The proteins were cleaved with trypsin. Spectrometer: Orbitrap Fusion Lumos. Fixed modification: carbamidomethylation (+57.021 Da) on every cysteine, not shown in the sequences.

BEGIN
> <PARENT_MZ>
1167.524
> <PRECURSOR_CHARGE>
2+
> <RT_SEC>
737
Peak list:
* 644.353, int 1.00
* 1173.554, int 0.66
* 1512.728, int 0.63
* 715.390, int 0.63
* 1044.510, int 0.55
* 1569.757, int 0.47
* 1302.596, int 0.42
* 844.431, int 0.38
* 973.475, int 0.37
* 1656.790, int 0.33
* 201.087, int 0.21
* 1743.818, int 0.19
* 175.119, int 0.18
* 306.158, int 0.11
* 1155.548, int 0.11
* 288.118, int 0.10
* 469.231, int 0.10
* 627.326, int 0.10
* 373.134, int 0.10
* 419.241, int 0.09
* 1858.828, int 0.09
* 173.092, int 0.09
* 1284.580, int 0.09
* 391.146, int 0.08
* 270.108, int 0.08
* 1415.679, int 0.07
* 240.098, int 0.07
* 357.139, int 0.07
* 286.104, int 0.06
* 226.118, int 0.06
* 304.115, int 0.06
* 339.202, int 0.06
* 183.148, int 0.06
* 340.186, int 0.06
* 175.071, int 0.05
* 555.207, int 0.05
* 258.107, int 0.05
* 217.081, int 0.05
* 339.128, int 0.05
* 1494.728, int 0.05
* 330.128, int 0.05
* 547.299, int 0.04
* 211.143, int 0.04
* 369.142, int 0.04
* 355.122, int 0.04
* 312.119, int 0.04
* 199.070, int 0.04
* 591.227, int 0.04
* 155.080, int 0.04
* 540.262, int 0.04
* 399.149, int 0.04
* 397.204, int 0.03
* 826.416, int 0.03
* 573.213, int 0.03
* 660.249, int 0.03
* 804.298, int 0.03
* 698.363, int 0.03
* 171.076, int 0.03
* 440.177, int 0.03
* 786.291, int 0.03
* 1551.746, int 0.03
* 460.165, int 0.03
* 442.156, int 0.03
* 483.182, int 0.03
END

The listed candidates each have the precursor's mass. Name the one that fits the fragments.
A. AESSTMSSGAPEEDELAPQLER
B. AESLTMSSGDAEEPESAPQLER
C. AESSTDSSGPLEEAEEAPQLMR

C. Series b and y, matched ions: 4 for A, 4 for B and 20 for C.

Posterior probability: 99%
Peak annotations:
| m/z | ion |
|---|---|
| 155.080 | int. GP |
| 173.092 | a2 |
| 175.071 | int. SS |
| 175.119 | y1 |
| 183.148 | int. PL-CO |
| 199.070 | int. ES-H2O |
| 201.087 | b2 |
| 211.143 | int. PL |
| 217.081 | int. ES |
| 226.118 | int. PQ |
| 270.108 | b3-H2O |
| 286.104 | int. ESS-H2O |
| 288.118 | b3 |
| 304.115 | int. ESS |
| 306.158 | y2 |
| 312.119 | int. EEA-H2O |
| 330.128 | int. EEA |
| 339.202 | int. PQL |
| 340.186 | int. PLE |
| 357.139 | b4-H2O |
| 391.146 | int. SSTD |
| 397.204 | int. GPLE |
| 419.241 | y3 |
| 469.231 | int. PLEE |
| 540.262 | int. PLEEA |
| 547.299 | y4 |
| 573.213 | b6-H2O |
| 591.227 | b6 |
| 627.326 | y5-NH3 |
| 644.353 | y5 |
| 660.249 | b7-H2O |
| 698.363 | y6-NH3 |
| 715.390 | y6 |
| 804.298 | b9-H2O |
| 826.416 | y7-H2O |
| 844.431 | y7 |
| 973.475 | y8 |
| 1044.510 | y9 |
| 1155.548 | y10-H2O |
| 1173.554 | y10 |
| 1284.580 | y11-H2O |
| 1302.596 | y11 |
| 1415.679 | y12 |
| 1494.728 | y13-H2O |
| 1512.728 | y13 |
| 1551.746 | y14-H2O |
| 1569.757 | y14 |
| 1656.790 | y15 |
| 1743.818 | y16 |
| 1858.828 | y17 |